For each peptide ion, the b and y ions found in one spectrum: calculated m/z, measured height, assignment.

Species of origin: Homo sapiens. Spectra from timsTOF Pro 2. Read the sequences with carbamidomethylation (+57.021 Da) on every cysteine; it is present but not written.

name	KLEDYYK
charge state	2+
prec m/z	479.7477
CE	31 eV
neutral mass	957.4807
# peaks
242.1863,20 "b2"
310.1761,16 "y2"
371.2289,24 "b3"
473.2395,61 "y3"
486.2558,12 "b4"
588.2664,25 "y4"
649.3192,49 "b5"
717.3090,54 "y5"
812.3825,23 "b6"
830.3931,100 "y6"

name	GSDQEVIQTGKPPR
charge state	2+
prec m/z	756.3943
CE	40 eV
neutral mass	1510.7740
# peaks
260.0877,50 "b3"
369.2245,44 "y3"
388.1463,47 "b4"
497.3195,30 "y4"
517.1889,9 "b5"
554.3409,42 "y5"
616.2573,48 "b6"
655.3886,59 "y6"
729.3414,32 "b7"
783.4471,100 "y7"
857.4000,28 "b8"
896.5312,45 "y8"
958.4476,15 "b9"
995.5997,19 "y9"
1015.4691,22 "b10"
1124.6422,11 "y10"
1143.5641,26 "b11"
1240.6168,20 "b12"

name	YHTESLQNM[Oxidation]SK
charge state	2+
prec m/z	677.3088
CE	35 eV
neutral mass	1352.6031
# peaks
301.1295,87 "b2"
531.2198,100 "b4"
618.2518,12 "b5"
731.3359,57 "b6"
859.3945,31 "b7"
952.4404,48 "y8"
1053.4882,66 "y9"

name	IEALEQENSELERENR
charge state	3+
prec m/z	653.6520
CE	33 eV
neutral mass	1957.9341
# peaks
243.1339,45 "b2"
289.1619,23 "y2"
314.1711,32 "b3"
516.7571,37 "y8^2"
556.2977,21 "b5"
574.3056,24 "y4"
638.2998,31 "y10^2"
702.3291,100 "y11^2"
766.8504,35 "y12^2"
823.3925,42 "y13^2"
858.9110,68 "y14^2"
923.4323,41 "y15^2"

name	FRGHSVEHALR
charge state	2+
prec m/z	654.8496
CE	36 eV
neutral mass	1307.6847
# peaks
304.1768,77 "b2"
359.2401,31 "y3"
496.2990,78 "y4"
625.3416,100 "y5"
684.3576,25 "b6"
811.4421,76 "y7"
813.4002,11 "b7"
1005.5225,22 "y9"

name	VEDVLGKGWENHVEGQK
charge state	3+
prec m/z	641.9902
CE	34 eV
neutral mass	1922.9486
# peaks
344.1452,49 "b3"
406.2065,61 "y7^2"
443.2137,23 "b4"
461.2354,11 "y4"
556.2977,43 "b5"
560.3038,39 "y5"
592.2782,32 "y10^2"
656.3256,36 "y11^2"
684.8364,38 "y12^2"
741.3784,76 "y13^2"
790.9126,74 "y14^2"
798.4356,22 "b8"
811.4057,25 "y7"
848.4261,100 "y15^2"
889.4288,42 "b16^2"
912.9474,54 "y16^2"
940.4483,18 "y8"
1126.5276,46 "y9"
1183.5491,27 "y10"
1311.6440,18 "y11"